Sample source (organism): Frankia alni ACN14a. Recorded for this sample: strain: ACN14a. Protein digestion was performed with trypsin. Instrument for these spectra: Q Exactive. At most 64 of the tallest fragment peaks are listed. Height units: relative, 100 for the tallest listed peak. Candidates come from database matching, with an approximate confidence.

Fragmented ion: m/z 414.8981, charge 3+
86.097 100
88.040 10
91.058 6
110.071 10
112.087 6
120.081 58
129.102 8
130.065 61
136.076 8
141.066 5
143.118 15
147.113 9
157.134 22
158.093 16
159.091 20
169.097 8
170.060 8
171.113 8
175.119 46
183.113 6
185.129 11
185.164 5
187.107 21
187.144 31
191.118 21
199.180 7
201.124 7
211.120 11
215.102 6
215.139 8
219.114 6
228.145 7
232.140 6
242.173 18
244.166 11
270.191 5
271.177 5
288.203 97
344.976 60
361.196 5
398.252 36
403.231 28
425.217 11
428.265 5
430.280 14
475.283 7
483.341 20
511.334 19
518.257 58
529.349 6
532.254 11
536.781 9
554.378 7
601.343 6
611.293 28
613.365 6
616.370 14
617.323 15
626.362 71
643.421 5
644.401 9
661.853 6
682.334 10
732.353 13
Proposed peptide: ARLGIDVDDLR (almost certain, 99%)
PTMs: none
Formula: C52H91N17O18
Theoretical neutral mass: 1241.6728 Da
Error: -0.3 ppm
Share of listed intensity explained: 53%
Backbone bonds with an ion: 8 of 10
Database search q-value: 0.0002
Organism: Frankia alni
Precursor neutral mass: 1241.672 Da
Fragment matches: {"86.097": "immonium L/I", "88.040": "immonium D", "112.087": "immonium R-NH3", "143.118": "int LG-CO", "158.093": "y1-NH3", "171.113": "int LG", "175.119": "y1", "187.107": "int DV-CO", "191.118": "b4-NH3++", "211.120": "b2-NH3", "215.102": "int DV", "228.145": "b2", "270.191": "y2-H2O", "271.177": "y2-NH3", "288.203": "y2", "398.252": "b4", "403.231": "y3", "483.341": "a5", "511.334": "b5", "518.257": "y4", "617.323": "y5", "626.362": "b6", "732.353": "y6"}